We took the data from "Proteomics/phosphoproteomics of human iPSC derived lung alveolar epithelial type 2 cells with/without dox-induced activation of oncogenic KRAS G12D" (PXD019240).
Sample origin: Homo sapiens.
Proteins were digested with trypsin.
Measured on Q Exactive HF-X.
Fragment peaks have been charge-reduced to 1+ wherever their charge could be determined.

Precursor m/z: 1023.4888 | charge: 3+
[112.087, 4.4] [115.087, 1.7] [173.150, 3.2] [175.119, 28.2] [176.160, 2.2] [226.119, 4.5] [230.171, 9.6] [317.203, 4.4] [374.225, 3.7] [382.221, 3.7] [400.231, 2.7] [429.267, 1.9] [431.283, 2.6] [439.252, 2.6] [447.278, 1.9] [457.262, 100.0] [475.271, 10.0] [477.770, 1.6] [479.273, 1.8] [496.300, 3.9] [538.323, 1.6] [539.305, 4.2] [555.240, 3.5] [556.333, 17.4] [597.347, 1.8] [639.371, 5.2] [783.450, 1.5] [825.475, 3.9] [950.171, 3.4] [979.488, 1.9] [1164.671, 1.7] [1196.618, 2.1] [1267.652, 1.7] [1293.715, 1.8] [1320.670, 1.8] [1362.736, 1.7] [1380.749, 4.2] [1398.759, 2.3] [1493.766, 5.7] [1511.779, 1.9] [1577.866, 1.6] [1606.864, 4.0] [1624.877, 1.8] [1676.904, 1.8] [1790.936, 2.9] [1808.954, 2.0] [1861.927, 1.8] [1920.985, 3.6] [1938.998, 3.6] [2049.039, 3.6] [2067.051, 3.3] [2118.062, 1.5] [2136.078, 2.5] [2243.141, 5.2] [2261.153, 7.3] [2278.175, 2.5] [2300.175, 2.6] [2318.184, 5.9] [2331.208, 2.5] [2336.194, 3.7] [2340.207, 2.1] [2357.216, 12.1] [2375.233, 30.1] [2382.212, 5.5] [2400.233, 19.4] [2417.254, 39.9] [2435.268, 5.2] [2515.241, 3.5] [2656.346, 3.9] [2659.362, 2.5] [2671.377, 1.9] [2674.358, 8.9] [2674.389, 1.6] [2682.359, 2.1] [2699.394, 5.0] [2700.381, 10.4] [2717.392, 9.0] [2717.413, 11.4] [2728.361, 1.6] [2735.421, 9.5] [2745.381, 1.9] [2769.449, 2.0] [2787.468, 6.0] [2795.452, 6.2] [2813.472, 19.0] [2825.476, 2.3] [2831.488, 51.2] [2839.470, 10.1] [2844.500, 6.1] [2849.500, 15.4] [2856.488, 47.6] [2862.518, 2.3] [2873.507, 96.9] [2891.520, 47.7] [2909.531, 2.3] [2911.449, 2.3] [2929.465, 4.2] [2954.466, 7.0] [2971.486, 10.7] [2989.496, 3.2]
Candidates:
  (+229.16)-SGT(+79.97)PPRQGSITSPQANEQSVT(+79.97)PQRR, 80%
  (+229.16)-SGTPPRQGSITS(+79.97)PQANEQSVT(+79.97)PQRR, 5%
  (+229.16)-SGT(+79.97)PPRQGSITSPQANEQS(+79.97)VTPQRR, 5%
The peaks do not settle the modification site.
Protein match: Serine/arginine repetitive matrix protein 2 (SRRM2, Q9UQ35); Residues: 846-870; Observed mass: 3067.445 Da
Fragment matches (best match):
imm(R-NH3) 112.087
y1 175.119
whole tag 230.171
b1 317.203
b2 374.225
internal PRQ 382.221
b3-H3PO4 457.262
internal PPRQ 479.273
y4-H2O 538.323
y4-NH3 539.305
b3 555.240
y4 556.333
y5-H3PO4 639.371
y7-H3PO4 825.475
y10-H3PO4 1196.618
y11-H3PO4 1267.652
b11-H3PO4 1293.715
b12-H3PO4 1380.749
b15-H3PO4 1676.904
b16-H3PO4 1790.936